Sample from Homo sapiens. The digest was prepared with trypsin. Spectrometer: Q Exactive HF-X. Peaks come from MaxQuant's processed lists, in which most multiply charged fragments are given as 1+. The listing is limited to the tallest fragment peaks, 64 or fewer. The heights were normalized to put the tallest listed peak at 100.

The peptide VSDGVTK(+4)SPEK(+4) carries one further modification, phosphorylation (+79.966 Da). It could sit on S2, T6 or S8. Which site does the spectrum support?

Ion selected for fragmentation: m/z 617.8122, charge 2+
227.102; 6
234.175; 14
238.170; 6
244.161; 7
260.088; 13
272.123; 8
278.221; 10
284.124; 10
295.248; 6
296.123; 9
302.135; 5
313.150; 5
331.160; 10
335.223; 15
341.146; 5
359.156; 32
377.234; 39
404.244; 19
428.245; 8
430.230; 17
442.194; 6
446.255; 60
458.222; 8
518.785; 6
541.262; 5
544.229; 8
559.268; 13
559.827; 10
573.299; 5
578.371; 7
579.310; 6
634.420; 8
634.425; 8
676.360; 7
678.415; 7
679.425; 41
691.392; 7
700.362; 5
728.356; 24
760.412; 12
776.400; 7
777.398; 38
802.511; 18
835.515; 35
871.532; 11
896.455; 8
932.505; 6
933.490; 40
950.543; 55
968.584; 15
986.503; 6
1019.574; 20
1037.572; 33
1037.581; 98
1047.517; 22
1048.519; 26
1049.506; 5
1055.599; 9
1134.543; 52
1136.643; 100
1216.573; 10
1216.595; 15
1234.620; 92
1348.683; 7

Localization to S8 is in line with y4 at 544.229 and b7 at 691.392; localization to T6 is not. The fragment evidence, b4 at 359.156, y6 at 777.398 and y8 at 933.490, agrees with S8 but not with S2. Result: site S8, VSDGVTK(+4)S(ph)PEK(+4).

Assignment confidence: 99%
Fragment assignments:
| m/z | ion |
|---|---|
| 227.102 | int(PE) |
| 234.175 | int(TK(+4)) |
| 260.088 | int(SDG) |
| 272.123 | int(DGV) |
| 284.124 | b3-H2O |
| 302.135 | b3 |
| 331.160 | a4 |
| 341.146 | b4-H2O |
| 359.156 | b4 |
| 377.234 | y3 |
| 430.230 | y7-NH3++ |
| 446.255 | y4-H3PO4 |
| 458.222 | b5 |
| 541.262 | b6-H2O |
| 544.229 | y4 |
| 559.268 | b6 |
| 578.371 | y5-H3PO4 |
| 679.425 | y6-H3PO4 |
| 691.392 | b7 |
| 760.412 | b8-H3PO4 |
| 777.398 | y6 |
| 835.515 | y8-H3PO4 |
| 933.490 | y8 |
| 950.543 | y9-H3PO4 |
| 986.503 | b10-H3PO4 |
| 1037.572 | y10-H3PO4 |
| 1048.519 | y9 |
| 1234.620 | prec |